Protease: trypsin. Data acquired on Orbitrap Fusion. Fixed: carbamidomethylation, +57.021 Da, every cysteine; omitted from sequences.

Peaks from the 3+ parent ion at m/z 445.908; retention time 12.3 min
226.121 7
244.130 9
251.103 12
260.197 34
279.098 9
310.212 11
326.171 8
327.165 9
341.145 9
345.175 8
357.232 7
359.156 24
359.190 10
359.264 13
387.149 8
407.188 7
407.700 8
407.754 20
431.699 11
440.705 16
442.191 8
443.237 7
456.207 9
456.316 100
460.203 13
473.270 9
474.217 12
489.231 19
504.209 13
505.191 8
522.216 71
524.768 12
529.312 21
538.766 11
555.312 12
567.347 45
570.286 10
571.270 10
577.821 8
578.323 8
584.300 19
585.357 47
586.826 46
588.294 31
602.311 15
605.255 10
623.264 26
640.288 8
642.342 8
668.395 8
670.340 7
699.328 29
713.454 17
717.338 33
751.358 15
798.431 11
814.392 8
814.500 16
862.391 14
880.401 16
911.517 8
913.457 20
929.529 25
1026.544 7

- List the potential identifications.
  YDKDTKEPVIK
P(correct): 99%

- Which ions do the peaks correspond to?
  456.316 [y4] | 522.216 [b4] | 585.357 [y5] | 586.826 [y10++] | 567.347 [y5-H2O] | 260.197 [y2] | 623.264 [b5] | 929.529 [y8] | 359.156 [internal DKD] | 529.312 [y9++] | 407.754 [y7++] | 489.231 [b8++] | 713.454 [y6] | 814.500 [y7] | 880.401 [b7] | 440.705 [b7++] | 751.358 [b6] | 862.391 [b7-H2O] | 504.209 [b4-H2O] | 460.203 [internal DKDT] | 359.264 [y3] | 474.217 [internal DTKE] | 251.103 [a2] | 431.699 [b7-H2O++] | 310.212 [internal PVI] | 538.766 [b9++] | 605.255 [b5-H2O] | 359.190 [internal TKE] | 327.165 [internal KDT-H2O] | 473.270 [internal KDTK] | 279.098 [b2] | 244.130 [internal DK] | 345.175 [internal KDT] | 326.171 [internal EPV] | 911.517 [y8-H2O] | 578.323 [y10-H2O++ isotope] | 505.191 [b4-NH3] | 577.821 [y10-H2O++] | 407.188 [b3] | 357.232 [y6++]

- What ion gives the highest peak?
  The identity of the m/z 456.316 peak is y4: the last 4 residues (PVIK), charge 1+.

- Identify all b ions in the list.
  b2, b3, b4, b5, b6, b7, b8 and b9.

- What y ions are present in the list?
  y2, y3, y4, y5, y6, y7, y8, y9 and y10.

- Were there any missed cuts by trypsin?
  2 left uncut: after K3 and K6.